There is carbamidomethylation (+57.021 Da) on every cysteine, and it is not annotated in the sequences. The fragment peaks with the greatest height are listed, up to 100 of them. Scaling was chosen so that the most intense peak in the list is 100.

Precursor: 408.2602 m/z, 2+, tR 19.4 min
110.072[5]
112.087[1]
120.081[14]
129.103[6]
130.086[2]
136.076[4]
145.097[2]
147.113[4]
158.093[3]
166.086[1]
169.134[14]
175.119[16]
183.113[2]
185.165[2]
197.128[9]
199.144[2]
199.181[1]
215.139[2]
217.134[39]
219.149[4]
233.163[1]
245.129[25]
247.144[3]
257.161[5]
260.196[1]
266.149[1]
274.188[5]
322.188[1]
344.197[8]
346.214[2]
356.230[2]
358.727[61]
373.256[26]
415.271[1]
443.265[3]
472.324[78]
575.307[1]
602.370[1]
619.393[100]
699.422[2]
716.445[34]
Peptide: VPFVVVR
Confidence: 99%
Chemical formula: C40H66N10O8
Bonds covered: 6 of 6
Protein: 5'-methylthioadenosine/S-adenosylhomocysteine nucleosidase (mtnN, Q9KPI8)
Neutral mass: 814.506 Da
Assignments:
R-NH3 immonium: 112.087
F immonium: 120.081
y1-NH3: 158.093
a2: 169.134
y1: 175.119
b2: 197.128
VV internal: 199.144
PF-CO internal: 217.134
FV-CO internal: 219.149
PF internal: 245.129
FV internal: 247.144
y2-NH3: 257.161
y2: 274.188
b3: 344.197
FVV internal: 346.214
y3-NH3: 356.230
y6++: 358.727
y3: 373.256
a4: 415.271
b4: 443.265
y4: 472.324
y5-NH3: 602.370
y5: 619.393
y6-NH3: 699.422
y6: 716.445

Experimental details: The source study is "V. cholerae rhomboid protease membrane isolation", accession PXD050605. Biological source: Vibrio cholerae O1 biovar El Tor str. N16961. Sample details: strain: N16961; material: membrane fraction; fraction: gel band 10. The enzyme used for digestion was trypsin. The experiment used Orbitrap Fusion Lumos as its mass spectrometer.